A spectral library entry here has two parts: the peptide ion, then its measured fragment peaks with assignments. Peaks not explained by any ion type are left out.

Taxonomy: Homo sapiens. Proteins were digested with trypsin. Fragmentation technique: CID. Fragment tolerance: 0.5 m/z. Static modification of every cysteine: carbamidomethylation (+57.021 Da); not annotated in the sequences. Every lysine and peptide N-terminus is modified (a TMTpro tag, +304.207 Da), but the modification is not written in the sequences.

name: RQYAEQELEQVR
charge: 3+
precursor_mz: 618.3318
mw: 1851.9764
mz: [402.26,412.23,451.34,476.71,513.25,531.27,540.72,572.34,605.26,612.48,644.39,645.39,661.84,726.33,735.40,773.38,774.31,790.39,839.90,884.42,901.49,902.43,1030.51]
rel: [54,18,61,65,16,40,24,36,88,32,74,20,45,88,27,39,16,100,34,15,49,24,17]
annotation: ["y3","b4++","y7++","b5++","y4-H2O","y4","b6++","b2-NH3","b7++","prec-H2O+++","y5","y5 isotope","b8++","b9++","b3-NH3","y6","y6 isotope","b10++","b11++","y7-NH3","y7","y7 isotope","y8"]
Confidence: 99%

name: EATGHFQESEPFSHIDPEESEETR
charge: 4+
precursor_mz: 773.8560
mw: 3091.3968
mz: [276.21,400.76,474.25,538.32,602.88,621.42,663.42,710.84,750.33,800.47,836.85,867.41,876.42,944.95,976.50,977.47,1073.49,1091.50,1092.51,1147.04,1204.58,1205.57]
rel: [8,25,14,13,17,20,20,21,9,15,17,19,11,8,100,47,9,49,27,8,17,11]
annotation: ["y2","b5++","b6++","b7++","b8++ or y10++","y5","b4","b10++","y6","b5","y14++","b13-H2O++","b13++","y16++ or b14++","y8","y8 isotope","y18++ or y9-H2O","y9","y9 isotope","y19++","y10","y10 isotope"]
Confidence: 99%

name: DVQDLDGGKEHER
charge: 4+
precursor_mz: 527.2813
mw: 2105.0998
mz: [175.10,304.15,372.97,411.38,420.28,421.22,441.19,449.01,495.73,519.30,520.28,558.80,563.14,616.30,647.35,672.83,730.34,745.41,762.39,763.38,990.51]
rel: [5,5,72,14,32,7,7,42,5,49,8,55,18,100,17,29,53,6,50,15,9]
annotation: ["y1","y2","y7+++","y8+++","b1","b1 isotope","y3","y9+++","b6++","b2","b2 isotope","y7++","y12+++","y8++","b3","y9++","y10++","b4-NH3","b4","b4 isotope","b6"]
Confidence: 99%